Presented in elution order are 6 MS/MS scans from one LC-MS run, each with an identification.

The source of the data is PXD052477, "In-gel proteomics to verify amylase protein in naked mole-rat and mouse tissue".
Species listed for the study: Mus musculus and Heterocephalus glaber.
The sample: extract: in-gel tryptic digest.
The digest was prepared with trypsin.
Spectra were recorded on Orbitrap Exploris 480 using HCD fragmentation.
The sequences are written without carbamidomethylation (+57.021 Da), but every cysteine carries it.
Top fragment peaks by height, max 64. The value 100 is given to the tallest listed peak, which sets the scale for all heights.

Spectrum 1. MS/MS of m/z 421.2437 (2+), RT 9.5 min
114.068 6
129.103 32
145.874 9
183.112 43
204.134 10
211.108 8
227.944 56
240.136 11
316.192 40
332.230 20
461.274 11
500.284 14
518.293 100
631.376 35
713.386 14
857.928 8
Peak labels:
204.134,y2
332.230,y3
461.274,y4
518.293,y5
631.376,y6
316.192,y6++
211.108,b2
129.103,y1-H2O
500.284,y5-H2O
183.112,a2
Rank 1: [Gln->pyro-Glu]-QVLGEKGK
Confidence in the match: confident
Lower-ranked matches: none
Molecular formula: C37H64N10O12
Precursor error: +2.8 ppm
Order taken from the database: Q1-V2, G7-K8

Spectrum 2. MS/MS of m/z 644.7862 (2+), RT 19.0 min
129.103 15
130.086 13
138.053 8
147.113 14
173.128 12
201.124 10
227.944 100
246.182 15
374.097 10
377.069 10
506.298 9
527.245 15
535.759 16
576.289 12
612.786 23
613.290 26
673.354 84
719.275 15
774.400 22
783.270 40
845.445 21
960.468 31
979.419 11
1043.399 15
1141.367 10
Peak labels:
147.113,y1
246.182,y2
506.298,y4
374.097,b3
783.270,b7
1043.399,b9
129.103,y1-H2O
130.086,y1-NH3
719.275,b7-CH4SO
612.786,precursor-CH4SO++
613.290,precursor-CH4SO++ isotope
Rank 1: [Gln->pyro-Glu]-QDM[Oxidation]AHSNPYVK
Confidence in the match: fairly confident
Lower-ranked matches: none
Molecular formula: C55H81N15O19S
Precursor error: +1.9 ppm
Order taken from the database: Q1-M3, A4-N7, P8-Y9

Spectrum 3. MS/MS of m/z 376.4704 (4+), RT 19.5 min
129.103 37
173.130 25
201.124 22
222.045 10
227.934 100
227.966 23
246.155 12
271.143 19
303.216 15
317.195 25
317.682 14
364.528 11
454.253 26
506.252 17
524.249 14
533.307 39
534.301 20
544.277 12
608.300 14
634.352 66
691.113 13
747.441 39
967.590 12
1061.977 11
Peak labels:
303.216,y2
533.307,y4
634.352,y5
317.682,y5++
747.441,y6
129.103,y1-H2O
Rank 1: LQDKATVLTTERK
Confidence in the match: fairly confident
Lower-ranked matches: none
Molecular formula: C64H115N19O22
Precursor error: +4.0 ppm
Order taken from the database: L1-V7, T10-E11, R12-K13

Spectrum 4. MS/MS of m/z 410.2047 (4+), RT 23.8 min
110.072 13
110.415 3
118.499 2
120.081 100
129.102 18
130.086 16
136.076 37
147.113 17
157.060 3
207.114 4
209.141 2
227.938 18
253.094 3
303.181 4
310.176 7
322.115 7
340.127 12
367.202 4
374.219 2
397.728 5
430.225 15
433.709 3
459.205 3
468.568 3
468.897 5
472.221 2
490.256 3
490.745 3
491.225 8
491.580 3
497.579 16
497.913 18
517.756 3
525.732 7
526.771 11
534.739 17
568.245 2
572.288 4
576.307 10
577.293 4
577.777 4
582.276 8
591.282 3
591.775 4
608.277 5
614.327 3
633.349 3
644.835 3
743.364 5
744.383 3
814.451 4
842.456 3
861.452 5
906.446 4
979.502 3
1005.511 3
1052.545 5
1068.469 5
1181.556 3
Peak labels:
147.113,y1
310.176,y2
397.728,y7++
1052.545,y9
526.771,y9++
576.307,y10++
644.835,y11++
430.225,y11+++
468.568,y12+++
497.579,y13+++
608.277,b11++
129.102,y1-H2O
130.086,y1-NH3
568.245,b5-H2O
207.114,a2
253.094,internal-DH
322.115,internal-SDH-H2O
340.127,internal-SDH
110.072,imm H
120.081,imm F
136.076,imm Y
468.897,y12+++ isotope
497.913,y13+++ isotope
Rank 1: FSDHVEEGRASIYK
Confidence in the match: confident
Lower-ranked matches: none
Molecular formula: C72H108N20O24
Precursor error: +3.1 ppm
Order taken from the database: G8-S11

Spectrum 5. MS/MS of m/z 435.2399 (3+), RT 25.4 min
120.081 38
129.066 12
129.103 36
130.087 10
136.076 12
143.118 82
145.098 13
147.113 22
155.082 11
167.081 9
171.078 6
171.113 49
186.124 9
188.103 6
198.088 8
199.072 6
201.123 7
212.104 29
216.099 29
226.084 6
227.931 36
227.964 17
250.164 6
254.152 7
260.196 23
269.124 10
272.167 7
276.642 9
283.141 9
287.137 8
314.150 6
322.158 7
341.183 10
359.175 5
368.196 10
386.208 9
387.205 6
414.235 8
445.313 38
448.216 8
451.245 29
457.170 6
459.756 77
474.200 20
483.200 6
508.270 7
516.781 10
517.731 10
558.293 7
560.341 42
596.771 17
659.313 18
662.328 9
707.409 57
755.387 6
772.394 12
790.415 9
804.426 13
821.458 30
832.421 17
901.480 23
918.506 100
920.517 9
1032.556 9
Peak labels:
147.113,y1
260.196,y2
445.313,y4
560.341,y5
707.409,y6
821.458,y7
918.506,y8
459.756,y8++
1032.556,y9
516.781,y9++
171.113,b2
386.208,b4
129.103,y1-H2O
130.087,y1-NH3
804.426,y7-NH3
901.480,y8-NH3
451.245,y8-NH3++
508.270,y9-NH3++
558.293,y10-H2O++
254.152,b3-H2O
368.196,b4-H2O
143.118,a2
186.124,internal-GK
188.103,internal-TN-CO
198.088,internal-TN-H2O
212.104,internal-NP
216.099,internal-TN
269.124,internal-ATN-H2O
287.137,internal-ATN
414.235,internal-DGKL
448.216,internal-FDGK
474.200,internal-PNFD
659.313,internal-PNFDGK
120.081,imm F
Rank 1: VATNPNFDGKLK
Confidence in the match: confident
Lower-ranked matches: none
Molecular formula: C58H94N16O18
Precursor error: +3.6 ppm
Order taken from the database: V1-A2, G9-K10

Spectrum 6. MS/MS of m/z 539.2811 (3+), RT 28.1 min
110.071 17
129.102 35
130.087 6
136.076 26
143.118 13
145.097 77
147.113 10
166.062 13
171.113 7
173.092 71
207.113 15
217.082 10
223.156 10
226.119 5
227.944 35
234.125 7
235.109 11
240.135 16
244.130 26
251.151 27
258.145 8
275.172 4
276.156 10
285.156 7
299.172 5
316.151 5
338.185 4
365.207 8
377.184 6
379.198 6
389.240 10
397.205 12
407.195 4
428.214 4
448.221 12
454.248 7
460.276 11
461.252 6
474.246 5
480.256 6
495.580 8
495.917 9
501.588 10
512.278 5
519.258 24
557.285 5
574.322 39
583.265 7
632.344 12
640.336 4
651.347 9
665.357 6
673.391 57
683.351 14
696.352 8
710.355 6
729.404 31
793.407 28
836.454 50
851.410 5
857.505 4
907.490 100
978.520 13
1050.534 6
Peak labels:
583.265,y4
696.352,y5
793.407,y6
397.205,y6++
461.252,y7++
1050.534,y8
683.351,y11++
501.588,y12+++
251.151,b2
338.185,b3
729.404,y6-CH4SO
365.207,y6-CH4SO++
857.505,y7-CH4SO
651.347,y11-CH4SO++
223.156,a2
110.071,imm H
Rank 1: LHSEVEKPLM[Oxidation]NFR
Confidence in the match: fairly confident
Lower-ranked matches: none
Molecular formula: C71H114N20O21S
Precursor error: +1.6 ppm
Order taken from the database: E4-V5, M10-R13